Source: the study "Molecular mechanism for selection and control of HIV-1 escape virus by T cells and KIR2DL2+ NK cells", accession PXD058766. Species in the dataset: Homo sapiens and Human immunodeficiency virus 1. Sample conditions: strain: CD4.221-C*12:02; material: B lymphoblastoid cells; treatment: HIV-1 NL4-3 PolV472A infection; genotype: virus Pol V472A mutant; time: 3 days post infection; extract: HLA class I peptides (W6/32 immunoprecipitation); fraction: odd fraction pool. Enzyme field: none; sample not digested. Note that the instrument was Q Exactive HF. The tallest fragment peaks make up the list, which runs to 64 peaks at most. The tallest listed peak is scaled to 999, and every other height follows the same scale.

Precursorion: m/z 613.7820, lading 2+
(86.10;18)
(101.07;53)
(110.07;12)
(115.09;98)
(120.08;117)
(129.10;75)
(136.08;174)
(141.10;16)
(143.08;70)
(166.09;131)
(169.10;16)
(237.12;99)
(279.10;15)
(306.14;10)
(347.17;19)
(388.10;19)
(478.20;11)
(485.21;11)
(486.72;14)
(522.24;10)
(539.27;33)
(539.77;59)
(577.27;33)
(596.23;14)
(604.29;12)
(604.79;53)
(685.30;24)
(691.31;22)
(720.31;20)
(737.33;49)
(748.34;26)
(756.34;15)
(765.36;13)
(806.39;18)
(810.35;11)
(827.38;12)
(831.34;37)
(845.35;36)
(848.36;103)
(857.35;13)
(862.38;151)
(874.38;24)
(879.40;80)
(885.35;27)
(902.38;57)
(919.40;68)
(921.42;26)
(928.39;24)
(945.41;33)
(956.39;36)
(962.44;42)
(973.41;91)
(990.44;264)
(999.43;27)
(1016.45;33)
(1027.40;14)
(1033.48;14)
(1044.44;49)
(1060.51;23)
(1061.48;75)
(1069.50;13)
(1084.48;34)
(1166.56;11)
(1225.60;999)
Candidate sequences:
* AAYDRNGNQAF [99%]
Molecular formula: C52H75N17O18; Theoretical neutral mass: 1225.5476 Da; Precursor mass error: +1.5 ppm; Bonds covered: 9 of 10; Source protein: Ragulator complex protein LAMTOR2 (LAMTOR2, Q9Y2Q5); Precursor neutral mass: 1225.549 Da; Stretches of unproven order: none
Fragment annotation:
| m/z | ion |
|---|---|
| 166.09 | y1 |
| 237.12 | y2 |
| 806.39 | y7 |
| 921.42 | y8 |
| 1084.48 | y9 |
| 143.08 | b2 |
| 306.14 | b3 |
| 577.27 | b5 |
| 691.31 | b6 |
| 748.34 | b7 |
| 862.38 | b8 |
| 990.44 | b9 |
| 1061.48 | b10 |
| 347.17 | y3-H2O |
| 845.35 | b8-NH3 |
| 973.41 | b9-NH3 |
| 486.72 | b9-H2O++ |
| 1044.44 | b10-NH3 |
| 522.24 | b10-H2O++ |
| 115.09 | a2 |
| 962.44 | a9 |
| 1033.48 | a10 |
| 279.10 | int YD |
| 101.07 | Imm-Q |
| 120.08 | Imm-F |
| 136.08 | Imm-Y |